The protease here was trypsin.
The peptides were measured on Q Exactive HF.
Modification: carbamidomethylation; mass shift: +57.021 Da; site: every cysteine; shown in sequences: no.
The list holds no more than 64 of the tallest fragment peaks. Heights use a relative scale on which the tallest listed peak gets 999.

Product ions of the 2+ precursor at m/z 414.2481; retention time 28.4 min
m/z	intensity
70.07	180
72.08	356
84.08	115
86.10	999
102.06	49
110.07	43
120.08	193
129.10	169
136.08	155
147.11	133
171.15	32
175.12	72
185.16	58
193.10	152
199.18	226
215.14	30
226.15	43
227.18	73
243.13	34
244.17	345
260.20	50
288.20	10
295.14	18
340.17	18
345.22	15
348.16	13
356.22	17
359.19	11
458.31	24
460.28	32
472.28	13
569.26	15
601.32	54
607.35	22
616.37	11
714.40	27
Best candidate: LLELDPK (prob. 0.85) / LLEIDPK (prob. 0.10)
Leucine and isoleucine cannot be told apart here.
Modified residues: none; Theoretical neutral mass: 826.4800 Da; Error: +2.0 ppm; Intensity explained: 66%; Observed mass: 826.482 Da
Peaks accounted for (first sequence):
  70.07 imm P
  84.08 imm K-NH3
  86.10 imm L/I
  102.06 imm E
  129.10 y1-H2O
  147.11 y1
  199.18 a2
  215.14 int(LE-CO)
  226.15 y2-H2O
  227.18 b2
  243.13 int(LE)
  244.17 y2
  356.22 b3
  359.19 y3
  472.28 y4
  601.32 y5
  714.40 y6